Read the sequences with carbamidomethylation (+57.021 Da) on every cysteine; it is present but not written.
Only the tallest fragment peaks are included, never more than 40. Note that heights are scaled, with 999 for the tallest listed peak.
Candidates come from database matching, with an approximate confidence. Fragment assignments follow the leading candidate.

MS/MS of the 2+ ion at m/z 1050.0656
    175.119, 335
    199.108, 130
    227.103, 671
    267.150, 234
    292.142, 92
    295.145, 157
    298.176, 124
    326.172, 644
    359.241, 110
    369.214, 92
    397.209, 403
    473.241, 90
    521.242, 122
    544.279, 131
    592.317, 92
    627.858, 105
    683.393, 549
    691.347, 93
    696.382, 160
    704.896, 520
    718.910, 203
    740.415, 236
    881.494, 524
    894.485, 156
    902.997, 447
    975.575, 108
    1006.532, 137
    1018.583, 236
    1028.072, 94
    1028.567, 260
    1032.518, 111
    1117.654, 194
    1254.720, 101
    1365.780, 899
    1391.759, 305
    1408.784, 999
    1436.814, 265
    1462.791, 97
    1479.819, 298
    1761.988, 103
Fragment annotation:
175.119: y1 +R
359.241: y3 +LA
1018.583: y8
1117.654: y9 +V
1254.720: y10 +H
627.858: y10^2
1408.784: y12 +PG
704.896: y12^2
1479.819: y13 +A
740.415: y13^2
902.997: y16^2 +PEV
295.145: b2 +FF
521.242: b4 +PE
691.347: b6 +VA
1391.759: y12-17
696.382: y12-17^2
1462.791: y13-17
894.485: y16-17^2
267.150: a2
199.108: internal-PE-28
227.103: internal-PE
292.142: internal-PGH
326.172: internal-PEV
397.209: internal-PEVA
473.241: internal-FPEV
Putative peptide: FFPEVAPGHVNNFLK[+43.0058]LAR 0.60

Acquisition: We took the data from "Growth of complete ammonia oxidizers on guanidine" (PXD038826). Organism: Candidatus Nitrospira inopinata. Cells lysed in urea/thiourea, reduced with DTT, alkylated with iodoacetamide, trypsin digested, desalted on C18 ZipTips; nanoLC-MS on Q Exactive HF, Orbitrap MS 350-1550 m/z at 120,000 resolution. Digestion was done with trypsin. Fragmentation was carried out by HCD, with Q Exactive HF as the instrument.